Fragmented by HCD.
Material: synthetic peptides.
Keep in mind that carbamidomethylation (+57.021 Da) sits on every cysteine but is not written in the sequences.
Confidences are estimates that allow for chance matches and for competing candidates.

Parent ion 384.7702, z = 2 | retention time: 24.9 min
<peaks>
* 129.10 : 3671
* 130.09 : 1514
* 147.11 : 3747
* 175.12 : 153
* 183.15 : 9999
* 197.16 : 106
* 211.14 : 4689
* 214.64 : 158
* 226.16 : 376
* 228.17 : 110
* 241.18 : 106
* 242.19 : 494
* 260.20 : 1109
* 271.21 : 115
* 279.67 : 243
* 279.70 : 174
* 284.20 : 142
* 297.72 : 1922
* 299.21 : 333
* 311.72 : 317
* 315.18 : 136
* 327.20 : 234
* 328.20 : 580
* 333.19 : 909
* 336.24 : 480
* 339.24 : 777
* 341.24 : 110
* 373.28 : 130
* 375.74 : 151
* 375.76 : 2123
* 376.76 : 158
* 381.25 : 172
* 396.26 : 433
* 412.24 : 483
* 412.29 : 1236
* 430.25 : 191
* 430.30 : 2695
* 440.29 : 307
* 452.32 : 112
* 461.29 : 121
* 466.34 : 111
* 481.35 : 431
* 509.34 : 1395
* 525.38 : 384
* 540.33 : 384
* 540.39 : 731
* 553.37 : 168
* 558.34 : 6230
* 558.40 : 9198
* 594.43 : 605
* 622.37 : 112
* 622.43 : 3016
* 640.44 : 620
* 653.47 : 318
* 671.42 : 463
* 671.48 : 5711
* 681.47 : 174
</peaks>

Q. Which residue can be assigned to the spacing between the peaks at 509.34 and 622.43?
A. The separation is 113.09, consistent with leucine or isoleucine (L/I) at residue mass 113.08.

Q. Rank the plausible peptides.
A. PLKGILK - 0.99

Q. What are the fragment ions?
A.
183.15	a2
558.40	y5
671.48	y6
211.14	b2
147.11	y1
129.10	y1-18
622.43	b6
430.30	y4
375.76	precursor-18^2
130.09	y1-17
509.34	b5
412.29	y4-18
260.20	y2
339.24	b3
594.43	a6
242.19	y2-18
336.24	y6^2
396.26	b4
481.35	a5
299.21	int. LKG
311.72	b6^2
279.70	y5^2
284.20	int. GIL
373.28	y3

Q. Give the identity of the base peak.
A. For m/z 183.15, the assignment is a2: the first 2 residues (PL), charge 1+, minus CO.

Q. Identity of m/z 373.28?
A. Peak m/z 373.28 -> y3: the last 3 residues (ILK), charge 1+.

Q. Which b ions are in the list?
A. b2, b3, b4, b5 and b6.